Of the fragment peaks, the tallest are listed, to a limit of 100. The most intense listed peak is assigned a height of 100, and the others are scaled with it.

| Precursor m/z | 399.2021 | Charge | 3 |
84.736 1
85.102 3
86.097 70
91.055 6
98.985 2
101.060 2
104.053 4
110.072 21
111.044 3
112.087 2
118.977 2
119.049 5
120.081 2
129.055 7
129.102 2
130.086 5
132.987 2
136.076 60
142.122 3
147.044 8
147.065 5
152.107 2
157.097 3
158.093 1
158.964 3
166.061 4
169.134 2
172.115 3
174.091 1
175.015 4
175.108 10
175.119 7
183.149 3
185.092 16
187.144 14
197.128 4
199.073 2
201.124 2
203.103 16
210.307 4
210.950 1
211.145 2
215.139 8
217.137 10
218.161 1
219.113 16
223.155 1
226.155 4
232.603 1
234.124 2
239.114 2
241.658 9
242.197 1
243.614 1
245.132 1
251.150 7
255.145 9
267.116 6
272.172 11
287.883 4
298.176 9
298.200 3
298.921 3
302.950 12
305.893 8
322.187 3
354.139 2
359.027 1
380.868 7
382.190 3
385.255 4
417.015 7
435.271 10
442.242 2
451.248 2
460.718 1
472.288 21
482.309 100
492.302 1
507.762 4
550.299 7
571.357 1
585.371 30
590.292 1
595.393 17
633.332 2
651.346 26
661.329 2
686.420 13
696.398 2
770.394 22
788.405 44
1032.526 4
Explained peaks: 86.097: imm L/I, 104.053: imm M, 110.072: imm H, 112.087: imm R-NH3, 120.081: imm F, 136.076: imm Y, 158.093: y1-NH3+, 175.119: y1+, 267.116: a2+, 322.187: y2+, 354.139: int(HTD), 382.190: int(MIH), 435.271: y3+, 442.242: y7-H2O++, 451.248: y7++, 507.762: y8-H2O++, 550.299: y4+, 633.332: y5-H2O+, 651.346: y5+, 770.394: y6-H2O+, 788.405: y6+, 1032.526: y8+
Putative IDs:
  YMIHTDLFR [0.99]
Mods: none | Monoisotopic mass: 1194.5856 Da | Precursor mass error: -0.9 ppm | Explained intensity: 38% | Cleavages seen: 8 of 8 | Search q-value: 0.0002 | Protein match: NADH-quinone oxidoreductase subunit H (nuoH, A0A060HJG6) | Position in protein: 73-81 | Taxon: Nitrososphaera viennensis | Stretches of unproven order: none

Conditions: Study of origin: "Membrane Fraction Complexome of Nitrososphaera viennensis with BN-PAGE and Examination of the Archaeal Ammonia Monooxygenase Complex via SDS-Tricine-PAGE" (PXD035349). The sample under study is from Nitrososphaera viennensis EN76. The sample: strain: EN76; material: membrane fraction; medium: freshwater medium with ammonium chloride and pyruvate; setting: continuous bioreactor culture; extract: n-dodecyl-beta-D-maltoside solubilised membrane proteins, gel bands. Protein digestion was performed with trypsin. Tandem mass spectra were obtained on Q Exactive HF. Fragment peaks have been charge-reduced to 1+ wherever their charge could be determined.